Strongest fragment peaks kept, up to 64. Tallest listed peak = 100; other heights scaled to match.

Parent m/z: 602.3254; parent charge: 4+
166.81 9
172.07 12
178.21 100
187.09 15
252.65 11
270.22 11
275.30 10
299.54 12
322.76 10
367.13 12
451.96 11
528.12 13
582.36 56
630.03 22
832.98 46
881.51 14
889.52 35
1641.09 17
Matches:
- GNEEAQIFRPLK[GG]FNTTSVIK, 0.45
- GNEEAQIFRPLKFNTTSVIK[GG], 0.15
Ions assigned, assuming the first: 172.07 -> b2, 832.98 -> y13^2, 889.52 -> y14^2

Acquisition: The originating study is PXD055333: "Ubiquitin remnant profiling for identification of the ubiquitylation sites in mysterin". Species: Homo sapiens. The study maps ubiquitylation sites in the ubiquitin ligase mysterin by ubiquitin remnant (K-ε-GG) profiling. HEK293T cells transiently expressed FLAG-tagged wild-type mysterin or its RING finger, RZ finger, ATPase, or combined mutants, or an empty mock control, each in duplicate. Recorded for this sample: strain: HEK293T; material: cells; genotype: mysterin RING finger mutant (H4014N) overexpression; extract: K-ε-GG ubiquitin remnant peptide enrichment. The proteins had been digested by trypsin. MS/MS on Orbitrap Fusion Lumos, fragmentation by HCD.